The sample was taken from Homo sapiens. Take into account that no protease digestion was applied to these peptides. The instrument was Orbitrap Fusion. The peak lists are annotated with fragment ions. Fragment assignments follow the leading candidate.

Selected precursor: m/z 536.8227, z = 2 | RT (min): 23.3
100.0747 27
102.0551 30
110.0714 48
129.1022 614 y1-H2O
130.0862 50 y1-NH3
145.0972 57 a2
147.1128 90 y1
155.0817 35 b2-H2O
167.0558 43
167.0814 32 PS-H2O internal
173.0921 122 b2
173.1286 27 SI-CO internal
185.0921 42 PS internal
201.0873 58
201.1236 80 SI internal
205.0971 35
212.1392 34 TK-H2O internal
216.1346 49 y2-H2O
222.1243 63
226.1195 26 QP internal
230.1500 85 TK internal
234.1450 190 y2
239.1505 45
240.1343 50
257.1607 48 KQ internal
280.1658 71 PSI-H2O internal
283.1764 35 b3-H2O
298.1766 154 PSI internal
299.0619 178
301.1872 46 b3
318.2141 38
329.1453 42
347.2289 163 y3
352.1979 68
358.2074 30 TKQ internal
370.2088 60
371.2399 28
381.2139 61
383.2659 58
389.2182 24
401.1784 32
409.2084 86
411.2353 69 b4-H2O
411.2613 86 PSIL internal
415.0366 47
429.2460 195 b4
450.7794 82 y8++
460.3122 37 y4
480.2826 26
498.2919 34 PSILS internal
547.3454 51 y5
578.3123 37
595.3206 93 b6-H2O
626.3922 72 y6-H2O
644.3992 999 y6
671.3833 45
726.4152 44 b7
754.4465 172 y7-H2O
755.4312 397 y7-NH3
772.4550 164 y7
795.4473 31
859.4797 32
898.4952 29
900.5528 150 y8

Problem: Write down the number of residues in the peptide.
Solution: The peptide is 10 residues long.

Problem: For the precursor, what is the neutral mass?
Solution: It comes to 1071.631 Da, via (m/z − 1.00728) × 2.

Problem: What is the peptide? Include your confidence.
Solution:
- ATKQPSILSK, 99%